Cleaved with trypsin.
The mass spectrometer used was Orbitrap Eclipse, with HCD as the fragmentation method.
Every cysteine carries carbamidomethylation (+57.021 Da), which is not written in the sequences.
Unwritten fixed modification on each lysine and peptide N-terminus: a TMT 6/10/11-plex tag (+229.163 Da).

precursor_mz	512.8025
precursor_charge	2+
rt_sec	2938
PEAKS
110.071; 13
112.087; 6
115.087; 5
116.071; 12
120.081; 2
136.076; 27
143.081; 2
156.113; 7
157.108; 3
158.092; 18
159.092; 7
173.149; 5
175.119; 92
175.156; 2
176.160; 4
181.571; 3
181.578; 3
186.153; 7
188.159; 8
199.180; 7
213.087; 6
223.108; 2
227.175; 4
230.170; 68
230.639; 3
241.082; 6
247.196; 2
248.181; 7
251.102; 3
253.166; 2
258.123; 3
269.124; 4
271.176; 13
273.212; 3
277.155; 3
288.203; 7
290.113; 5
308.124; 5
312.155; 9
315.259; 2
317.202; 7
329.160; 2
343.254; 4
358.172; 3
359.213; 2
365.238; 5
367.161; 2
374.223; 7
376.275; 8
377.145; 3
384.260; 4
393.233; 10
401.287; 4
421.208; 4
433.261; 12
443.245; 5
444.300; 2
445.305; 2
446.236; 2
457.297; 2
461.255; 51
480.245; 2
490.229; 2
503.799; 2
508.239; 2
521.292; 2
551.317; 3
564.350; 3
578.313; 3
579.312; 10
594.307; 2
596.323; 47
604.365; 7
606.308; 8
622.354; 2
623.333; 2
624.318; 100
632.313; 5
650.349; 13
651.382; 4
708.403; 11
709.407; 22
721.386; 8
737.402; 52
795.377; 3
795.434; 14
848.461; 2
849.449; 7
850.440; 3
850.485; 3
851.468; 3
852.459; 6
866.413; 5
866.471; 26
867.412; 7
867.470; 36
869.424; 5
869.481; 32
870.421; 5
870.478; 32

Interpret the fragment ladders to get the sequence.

Precursor neutral mass is 1023.590 Da (m/z 512.8025, charge state 2+).

Starting from water plus a proton (19.018), the y series reads from the C-terminus:
y1 175.119: +156.101 = R
y2 288.203: +113.084 = L/I
y3 401.287: +113.084 = L/I
y4 564.350: +163.063 = Y
y5 651.382: +87.032 = S
y6 708.403: +57.021 = G
Mass difference, last y ion to MH+: 316.19 = S with the terminal +229.16

The b-ion series, read from the N-terminus, with a start of 1.007 (one proton):
b1 317.202: +316.195 = S with the terminal +229.16
b2 374.223: +57.021 = G
b3 461.255: +87.032 = S
b4 624.318: +163.063 = Y
b5 737.402: +113.084 = L/I
b6 850.485: +113.083 = L/I
Last b ion to whole peptide (MH+, less water): 156.10 = R

The peptide assignment is SGSYLIR, for which the calculated mass is 1023.592 Da. These steps cannot tell L from I.

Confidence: 0.99
Peak identities: immonium R-NH3 (112.087), immonium Y (136.076), y1-H2O (157.108), y1-NH3 (158.092), y1 (175.119), LI-CO internal (199.180), SY-CO internal (223.108), LI internal (227.175), intact tag (230.170), SY internal (251.102), y2-NH3 (271.176), YL internal (277.155), y2 (288.203), GSY-H2O internal (290.113), GSY internal (308.124), b1 (317.202), b2 (374.223), y3-NH3 (384.260), y3 (401.287), GSYL internal (421.208), a3 (433.261), b3-H2O (443.245), b3 (461.255), parent-H2O(2+) (503.799), y4 (564.350), a4 (596.323), b4-H2O (606.308), b4 (624.318), y5 (651.382), y6 (708.403), a5 (709.407), b5 (737.402), b6 (850.485)